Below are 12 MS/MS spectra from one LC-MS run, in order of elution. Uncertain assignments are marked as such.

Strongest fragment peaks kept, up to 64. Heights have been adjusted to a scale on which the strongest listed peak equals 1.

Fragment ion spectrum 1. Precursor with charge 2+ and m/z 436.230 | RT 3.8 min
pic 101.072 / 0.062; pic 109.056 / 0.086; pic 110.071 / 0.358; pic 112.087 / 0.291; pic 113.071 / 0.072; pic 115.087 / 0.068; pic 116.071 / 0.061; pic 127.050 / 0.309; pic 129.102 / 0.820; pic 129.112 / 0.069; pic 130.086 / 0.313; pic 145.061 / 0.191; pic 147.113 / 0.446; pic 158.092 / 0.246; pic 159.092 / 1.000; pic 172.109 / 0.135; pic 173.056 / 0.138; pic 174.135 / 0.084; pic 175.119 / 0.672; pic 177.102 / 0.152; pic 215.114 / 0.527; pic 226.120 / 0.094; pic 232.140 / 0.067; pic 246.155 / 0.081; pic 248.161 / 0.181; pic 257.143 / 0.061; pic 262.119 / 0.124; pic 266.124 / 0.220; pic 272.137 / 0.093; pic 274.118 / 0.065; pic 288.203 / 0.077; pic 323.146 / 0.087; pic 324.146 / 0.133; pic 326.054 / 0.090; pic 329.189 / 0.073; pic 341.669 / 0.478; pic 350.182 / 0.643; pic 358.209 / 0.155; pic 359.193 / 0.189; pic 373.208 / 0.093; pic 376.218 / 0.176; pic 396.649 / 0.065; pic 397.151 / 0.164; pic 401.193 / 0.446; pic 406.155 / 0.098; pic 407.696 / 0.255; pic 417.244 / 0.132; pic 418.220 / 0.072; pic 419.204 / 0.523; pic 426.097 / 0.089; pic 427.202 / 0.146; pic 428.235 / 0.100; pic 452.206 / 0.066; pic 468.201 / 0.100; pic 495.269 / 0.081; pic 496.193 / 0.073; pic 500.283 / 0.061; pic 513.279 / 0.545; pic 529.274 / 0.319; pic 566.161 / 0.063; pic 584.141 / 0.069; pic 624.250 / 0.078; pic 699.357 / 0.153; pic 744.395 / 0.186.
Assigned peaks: no assignments
Proposed peptide: no peptide assigned
Several fragments fit a peptide of similar m/z: GDWHQTK, 2+, precursor 436.21. Ions: y1+ 147.113, b2+ 173.056, y2+ 248.161, y3+ 376.218, b4+ 496.193, y4+ 513.279, b5+ 624.250, y5+ 699.357

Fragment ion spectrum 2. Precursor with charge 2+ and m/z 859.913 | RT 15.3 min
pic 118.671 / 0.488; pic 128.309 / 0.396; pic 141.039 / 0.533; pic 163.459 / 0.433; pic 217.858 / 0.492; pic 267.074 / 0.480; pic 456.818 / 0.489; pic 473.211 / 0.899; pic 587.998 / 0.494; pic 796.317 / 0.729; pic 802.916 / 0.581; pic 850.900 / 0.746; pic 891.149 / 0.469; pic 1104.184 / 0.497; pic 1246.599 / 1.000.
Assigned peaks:
473.211	b4+
850.900	precursor-H2O++
1246.599	y14+
Proposed peptide: SRNDAVVSSNGNGGAASR
Assignment confidence: 0.50

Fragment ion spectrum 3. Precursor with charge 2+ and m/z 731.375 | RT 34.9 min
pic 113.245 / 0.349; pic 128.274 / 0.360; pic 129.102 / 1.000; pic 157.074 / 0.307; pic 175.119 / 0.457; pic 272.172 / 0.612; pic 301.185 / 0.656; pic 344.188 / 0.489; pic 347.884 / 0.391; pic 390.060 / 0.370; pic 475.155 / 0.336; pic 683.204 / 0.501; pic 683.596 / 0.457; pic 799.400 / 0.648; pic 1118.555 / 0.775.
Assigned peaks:
175.119	y1+
272.172	y2+
344.188	b3+
799.400	y7+
1118.555	y10+
Proposed peptide: SKQGYVGDNQIPR
Assignment confidence: 0.80

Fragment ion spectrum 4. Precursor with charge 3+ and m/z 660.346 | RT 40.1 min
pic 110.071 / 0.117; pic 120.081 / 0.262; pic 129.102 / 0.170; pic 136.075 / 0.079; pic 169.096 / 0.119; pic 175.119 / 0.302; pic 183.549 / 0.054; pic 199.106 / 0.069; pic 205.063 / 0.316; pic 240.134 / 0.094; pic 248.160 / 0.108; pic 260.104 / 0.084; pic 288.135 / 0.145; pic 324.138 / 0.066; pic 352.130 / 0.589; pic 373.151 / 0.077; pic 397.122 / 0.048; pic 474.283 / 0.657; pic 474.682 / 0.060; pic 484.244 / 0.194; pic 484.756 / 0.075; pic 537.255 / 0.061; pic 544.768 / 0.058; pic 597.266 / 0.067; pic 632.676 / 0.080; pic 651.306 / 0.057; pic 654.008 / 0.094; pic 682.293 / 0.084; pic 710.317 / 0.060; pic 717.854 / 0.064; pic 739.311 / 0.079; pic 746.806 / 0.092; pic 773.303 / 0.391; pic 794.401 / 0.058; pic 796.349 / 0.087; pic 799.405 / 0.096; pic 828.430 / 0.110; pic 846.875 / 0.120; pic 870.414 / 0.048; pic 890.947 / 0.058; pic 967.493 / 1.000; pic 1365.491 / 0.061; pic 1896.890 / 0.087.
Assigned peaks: no assignments
Proposed peptide: unknown

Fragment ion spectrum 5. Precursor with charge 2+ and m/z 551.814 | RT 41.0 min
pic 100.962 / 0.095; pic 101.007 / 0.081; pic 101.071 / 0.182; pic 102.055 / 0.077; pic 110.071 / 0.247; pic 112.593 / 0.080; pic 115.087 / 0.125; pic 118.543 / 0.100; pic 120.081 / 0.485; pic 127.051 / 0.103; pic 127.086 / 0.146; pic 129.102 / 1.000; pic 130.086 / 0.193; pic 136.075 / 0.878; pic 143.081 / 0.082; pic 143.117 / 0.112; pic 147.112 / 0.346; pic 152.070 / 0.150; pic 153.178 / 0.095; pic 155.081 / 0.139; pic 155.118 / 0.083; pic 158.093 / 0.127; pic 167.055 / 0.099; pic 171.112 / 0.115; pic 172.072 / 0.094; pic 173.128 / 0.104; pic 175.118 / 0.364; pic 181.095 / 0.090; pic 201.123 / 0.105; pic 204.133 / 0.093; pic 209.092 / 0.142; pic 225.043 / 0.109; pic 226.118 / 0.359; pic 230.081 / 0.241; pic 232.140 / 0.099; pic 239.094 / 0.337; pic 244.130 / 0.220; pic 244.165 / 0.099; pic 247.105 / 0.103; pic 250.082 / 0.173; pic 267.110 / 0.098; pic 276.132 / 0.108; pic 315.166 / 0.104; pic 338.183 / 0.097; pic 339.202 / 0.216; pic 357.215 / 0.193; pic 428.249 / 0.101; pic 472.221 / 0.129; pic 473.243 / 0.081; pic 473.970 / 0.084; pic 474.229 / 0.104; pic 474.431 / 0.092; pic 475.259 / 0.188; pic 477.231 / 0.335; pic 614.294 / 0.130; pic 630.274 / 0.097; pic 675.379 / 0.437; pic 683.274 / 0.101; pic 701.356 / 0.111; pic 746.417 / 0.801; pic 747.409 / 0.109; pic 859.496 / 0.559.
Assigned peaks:
158.093	y1-NH3+
175.118	y1+
226.118	b2-H2O+
244.130	b2+
339.202	b3-H2O+
357.215	b3+
428.249	b4+
475.259	y5+
675.379	y7+
746.417	y8+
859.496	y9+
Proposed peptide: DKLASIAASAR
Assignment confidence: 0.80

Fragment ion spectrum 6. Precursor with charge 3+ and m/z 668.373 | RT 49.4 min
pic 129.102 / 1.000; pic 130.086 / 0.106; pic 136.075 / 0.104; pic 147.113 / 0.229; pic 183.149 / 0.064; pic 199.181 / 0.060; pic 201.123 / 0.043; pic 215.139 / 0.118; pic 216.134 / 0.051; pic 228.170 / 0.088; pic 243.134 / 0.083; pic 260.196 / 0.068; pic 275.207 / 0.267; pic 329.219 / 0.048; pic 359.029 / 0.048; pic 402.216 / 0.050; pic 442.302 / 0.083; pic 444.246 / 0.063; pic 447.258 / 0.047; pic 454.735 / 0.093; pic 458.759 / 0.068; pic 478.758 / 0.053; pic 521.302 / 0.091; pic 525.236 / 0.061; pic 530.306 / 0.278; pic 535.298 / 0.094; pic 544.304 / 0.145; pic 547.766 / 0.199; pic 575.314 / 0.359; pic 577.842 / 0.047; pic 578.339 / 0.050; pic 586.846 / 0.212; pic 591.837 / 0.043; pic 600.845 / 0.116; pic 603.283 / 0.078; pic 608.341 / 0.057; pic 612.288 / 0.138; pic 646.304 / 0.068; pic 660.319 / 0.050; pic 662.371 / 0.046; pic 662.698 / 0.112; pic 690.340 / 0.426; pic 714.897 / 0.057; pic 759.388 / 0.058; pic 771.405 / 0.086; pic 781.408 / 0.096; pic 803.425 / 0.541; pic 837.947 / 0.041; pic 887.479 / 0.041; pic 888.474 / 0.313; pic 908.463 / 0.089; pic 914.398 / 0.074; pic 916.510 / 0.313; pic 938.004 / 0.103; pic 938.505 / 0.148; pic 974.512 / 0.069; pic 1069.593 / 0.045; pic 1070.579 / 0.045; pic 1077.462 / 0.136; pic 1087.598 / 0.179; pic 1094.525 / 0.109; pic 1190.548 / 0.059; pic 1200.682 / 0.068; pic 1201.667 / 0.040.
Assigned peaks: no assignments
Proposed peptide: no reliable match
Several fragments fit a peptide of similar m/z: LEGEHYANYLK, 2+, precursor 668.83. Ions: y1+ 147.113, b2+ 243.134, y2+ 260.196, y5+ 608.341, y6+ 771.405, y7+ 908.463, b8+ 914.398, b9+ 1077.462, y9+ 1094.525, b10+ 1190.548

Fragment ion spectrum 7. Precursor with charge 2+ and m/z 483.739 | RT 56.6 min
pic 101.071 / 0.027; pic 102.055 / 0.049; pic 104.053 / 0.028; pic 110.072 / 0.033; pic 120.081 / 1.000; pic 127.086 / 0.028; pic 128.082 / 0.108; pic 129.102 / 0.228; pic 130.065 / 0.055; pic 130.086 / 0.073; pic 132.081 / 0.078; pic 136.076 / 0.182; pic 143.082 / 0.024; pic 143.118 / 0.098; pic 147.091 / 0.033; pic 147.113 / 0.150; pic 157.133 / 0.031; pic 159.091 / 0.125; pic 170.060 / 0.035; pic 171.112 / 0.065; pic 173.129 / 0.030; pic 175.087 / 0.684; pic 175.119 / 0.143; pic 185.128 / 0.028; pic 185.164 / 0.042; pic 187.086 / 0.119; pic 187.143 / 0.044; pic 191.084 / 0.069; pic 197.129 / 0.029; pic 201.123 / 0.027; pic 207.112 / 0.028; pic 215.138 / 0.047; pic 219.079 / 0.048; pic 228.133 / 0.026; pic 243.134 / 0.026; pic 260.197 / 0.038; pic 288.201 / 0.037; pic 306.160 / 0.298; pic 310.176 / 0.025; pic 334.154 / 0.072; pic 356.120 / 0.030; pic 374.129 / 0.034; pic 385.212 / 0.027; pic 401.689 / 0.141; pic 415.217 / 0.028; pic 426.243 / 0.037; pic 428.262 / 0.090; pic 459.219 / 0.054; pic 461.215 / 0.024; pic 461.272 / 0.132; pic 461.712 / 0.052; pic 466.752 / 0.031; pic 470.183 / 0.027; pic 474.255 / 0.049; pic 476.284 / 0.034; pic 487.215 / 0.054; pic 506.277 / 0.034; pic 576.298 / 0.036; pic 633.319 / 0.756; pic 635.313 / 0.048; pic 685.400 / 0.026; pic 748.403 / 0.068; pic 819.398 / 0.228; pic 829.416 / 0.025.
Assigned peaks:
120.081	imm(F)
129.102	y1-H2O+
130.086	y1-NH3+
147.113	y1+
159.091	imm(W)
228.133	int NL
260.197	y2+
306.160	a2+
334.154	b2+
374.129	int GDSN
401.689	y7-NH3++
461.272	y4+
576.298	y5+
633.319	y6+
819.398	y7+
Proposed peptide: FWGDSNLK
Assignment confidence: 0.95
Monoisotopic mass: 965.4607 Da

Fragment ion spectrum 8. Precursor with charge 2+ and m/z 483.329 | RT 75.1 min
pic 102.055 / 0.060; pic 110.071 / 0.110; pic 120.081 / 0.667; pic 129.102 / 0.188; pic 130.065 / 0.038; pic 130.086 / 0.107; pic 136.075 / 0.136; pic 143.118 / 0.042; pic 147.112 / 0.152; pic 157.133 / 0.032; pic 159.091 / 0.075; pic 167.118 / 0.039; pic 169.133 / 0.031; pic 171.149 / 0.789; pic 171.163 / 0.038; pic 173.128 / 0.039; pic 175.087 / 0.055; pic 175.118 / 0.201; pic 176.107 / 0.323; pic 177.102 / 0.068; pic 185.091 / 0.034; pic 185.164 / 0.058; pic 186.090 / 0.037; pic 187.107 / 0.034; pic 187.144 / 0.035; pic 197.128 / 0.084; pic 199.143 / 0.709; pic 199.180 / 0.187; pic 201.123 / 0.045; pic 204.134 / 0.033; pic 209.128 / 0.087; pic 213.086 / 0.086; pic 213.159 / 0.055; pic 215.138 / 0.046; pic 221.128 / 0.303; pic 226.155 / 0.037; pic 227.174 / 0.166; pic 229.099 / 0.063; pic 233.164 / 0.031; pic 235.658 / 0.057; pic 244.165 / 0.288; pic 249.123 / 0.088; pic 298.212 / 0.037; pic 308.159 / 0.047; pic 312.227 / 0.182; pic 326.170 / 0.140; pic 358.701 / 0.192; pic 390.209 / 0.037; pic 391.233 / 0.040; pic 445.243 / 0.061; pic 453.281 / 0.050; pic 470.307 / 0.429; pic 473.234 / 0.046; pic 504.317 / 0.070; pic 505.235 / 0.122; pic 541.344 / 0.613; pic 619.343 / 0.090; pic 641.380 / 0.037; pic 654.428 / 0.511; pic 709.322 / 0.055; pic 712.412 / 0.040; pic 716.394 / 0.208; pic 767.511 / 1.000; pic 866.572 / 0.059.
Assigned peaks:
169.133	int PV-CO
171.149	a2+
175.118	y1+
185.164	int VL-CO
197.128	int PV
199.143	b2+
199.180	int LL-CO
213.159	int VL
227.174	int LL
235.658	y4++
298.212	int LLA
312.227	b3+
453.281	y4-NH3+
470.307	y4+
541.344	y5+
654.428	y6+
767.511	y7+
866.572	y8+
Proposed peptide: VVLLAPVVR
Assignment confidence: 0.95
Monoisotopic mass: 964.6433 Da

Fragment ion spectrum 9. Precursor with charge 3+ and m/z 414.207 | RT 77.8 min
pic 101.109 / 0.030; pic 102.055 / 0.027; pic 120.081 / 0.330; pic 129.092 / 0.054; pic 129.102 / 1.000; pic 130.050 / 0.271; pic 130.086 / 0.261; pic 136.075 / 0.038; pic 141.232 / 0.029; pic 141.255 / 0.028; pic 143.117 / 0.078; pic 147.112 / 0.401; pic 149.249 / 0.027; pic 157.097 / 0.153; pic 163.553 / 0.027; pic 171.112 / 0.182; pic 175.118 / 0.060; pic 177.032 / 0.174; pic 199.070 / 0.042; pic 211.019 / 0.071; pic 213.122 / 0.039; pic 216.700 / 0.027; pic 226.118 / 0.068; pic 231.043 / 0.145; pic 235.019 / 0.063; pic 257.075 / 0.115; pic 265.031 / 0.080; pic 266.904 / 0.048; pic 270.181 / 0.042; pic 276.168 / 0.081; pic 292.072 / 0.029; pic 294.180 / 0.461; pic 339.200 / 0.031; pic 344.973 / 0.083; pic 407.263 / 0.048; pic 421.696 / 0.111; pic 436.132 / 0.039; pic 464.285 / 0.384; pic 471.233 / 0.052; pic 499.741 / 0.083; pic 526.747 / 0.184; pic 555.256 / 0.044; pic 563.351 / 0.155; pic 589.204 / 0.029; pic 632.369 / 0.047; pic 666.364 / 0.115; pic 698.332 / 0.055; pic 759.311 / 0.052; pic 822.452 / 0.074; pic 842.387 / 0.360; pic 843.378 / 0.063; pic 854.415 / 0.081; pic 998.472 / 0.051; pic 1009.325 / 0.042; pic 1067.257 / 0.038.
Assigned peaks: no assignments
Proposed peptide: no peptide assigned

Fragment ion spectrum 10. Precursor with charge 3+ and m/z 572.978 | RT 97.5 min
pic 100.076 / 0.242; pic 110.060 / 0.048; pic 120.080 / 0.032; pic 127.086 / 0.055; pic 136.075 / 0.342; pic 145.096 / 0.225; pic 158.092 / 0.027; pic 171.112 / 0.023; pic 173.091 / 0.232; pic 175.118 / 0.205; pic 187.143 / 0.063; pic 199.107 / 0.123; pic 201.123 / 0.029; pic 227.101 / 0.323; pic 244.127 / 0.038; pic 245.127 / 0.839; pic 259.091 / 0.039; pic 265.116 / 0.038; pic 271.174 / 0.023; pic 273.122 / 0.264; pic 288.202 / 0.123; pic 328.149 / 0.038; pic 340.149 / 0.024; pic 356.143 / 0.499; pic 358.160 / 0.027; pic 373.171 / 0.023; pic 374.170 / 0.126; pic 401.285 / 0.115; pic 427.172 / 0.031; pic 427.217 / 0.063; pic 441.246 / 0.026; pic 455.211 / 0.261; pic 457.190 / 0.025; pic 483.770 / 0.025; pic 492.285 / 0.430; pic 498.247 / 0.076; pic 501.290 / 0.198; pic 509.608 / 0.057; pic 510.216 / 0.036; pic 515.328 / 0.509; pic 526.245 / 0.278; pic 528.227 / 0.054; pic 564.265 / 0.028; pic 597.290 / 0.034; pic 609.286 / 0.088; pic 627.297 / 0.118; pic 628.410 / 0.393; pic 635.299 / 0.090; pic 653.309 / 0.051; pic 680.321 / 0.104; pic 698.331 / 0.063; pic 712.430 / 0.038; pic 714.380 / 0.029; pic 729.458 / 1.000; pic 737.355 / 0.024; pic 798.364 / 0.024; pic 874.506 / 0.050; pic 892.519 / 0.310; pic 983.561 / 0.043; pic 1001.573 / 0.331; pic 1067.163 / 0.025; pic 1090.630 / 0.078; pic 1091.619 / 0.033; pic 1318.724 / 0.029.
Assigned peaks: no assignments
Proposed peptide: no peptide assigned

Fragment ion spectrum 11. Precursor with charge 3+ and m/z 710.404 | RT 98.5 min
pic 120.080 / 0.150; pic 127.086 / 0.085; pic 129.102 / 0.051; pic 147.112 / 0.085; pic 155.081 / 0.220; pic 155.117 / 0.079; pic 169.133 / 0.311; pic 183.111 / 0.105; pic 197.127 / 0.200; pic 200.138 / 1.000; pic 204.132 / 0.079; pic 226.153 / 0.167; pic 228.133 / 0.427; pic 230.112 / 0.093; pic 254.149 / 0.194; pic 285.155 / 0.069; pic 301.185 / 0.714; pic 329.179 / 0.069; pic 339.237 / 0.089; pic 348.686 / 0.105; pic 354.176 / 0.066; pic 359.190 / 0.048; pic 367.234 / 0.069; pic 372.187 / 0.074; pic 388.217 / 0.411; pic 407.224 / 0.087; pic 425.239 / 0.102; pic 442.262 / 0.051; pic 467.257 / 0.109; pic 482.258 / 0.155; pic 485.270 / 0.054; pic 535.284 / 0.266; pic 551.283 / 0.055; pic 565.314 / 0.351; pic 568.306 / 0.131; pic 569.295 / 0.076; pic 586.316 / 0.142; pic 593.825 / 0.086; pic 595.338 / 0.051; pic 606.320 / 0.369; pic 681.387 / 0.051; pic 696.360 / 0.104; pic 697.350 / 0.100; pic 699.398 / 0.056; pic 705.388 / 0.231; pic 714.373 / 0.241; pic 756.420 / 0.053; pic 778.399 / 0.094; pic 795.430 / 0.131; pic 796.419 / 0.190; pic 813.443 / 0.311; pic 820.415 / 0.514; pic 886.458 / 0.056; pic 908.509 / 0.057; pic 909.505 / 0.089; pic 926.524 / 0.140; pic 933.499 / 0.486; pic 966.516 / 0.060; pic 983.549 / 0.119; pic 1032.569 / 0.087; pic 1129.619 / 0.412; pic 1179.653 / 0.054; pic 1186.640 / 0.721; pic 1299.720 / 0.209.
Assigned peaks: no assignments
Proposed peptide: unknown

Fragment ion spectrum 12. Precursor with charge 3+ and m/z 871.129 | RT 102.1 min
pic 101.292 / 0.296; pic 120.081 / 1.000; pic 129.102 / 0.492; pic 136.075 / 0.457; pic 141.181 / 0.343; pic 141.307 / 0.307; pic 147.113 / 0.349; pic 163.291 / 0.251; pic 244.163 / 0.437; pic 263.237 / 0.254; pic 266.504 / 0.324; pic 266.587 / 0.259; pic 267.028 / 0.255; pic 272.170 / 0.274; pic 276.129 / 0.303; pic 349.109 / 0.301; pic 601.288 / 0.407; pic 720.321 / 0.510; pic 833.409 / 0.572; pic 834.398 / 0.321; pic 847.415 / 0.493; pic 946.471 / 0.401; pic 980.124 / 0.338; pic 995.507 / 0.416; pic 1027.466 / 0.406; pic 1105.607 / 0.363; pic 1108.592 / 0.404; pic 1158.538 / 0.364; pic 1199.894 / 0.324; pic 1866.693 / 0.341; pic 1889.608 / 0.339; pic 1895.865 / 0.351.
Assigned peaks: no assignments
Proposed peptide: unknown

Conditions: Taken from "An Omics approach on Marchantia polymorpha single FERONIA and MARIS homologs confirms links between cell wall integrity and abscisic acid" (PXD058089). The biological source of the sample is Marchantia polymorpha. Sample conditions: run type: fraction series; material: thallus with rhizoids; pooled conditions: Tak-1, Tak-2, Mpfer-1, Mpmri-1; extract: strong cation exchange fractionation; fraction: SCX fraction 8. The digestion used trypsin. Fragmentation: HCD; instrument: Q Exactive Plus.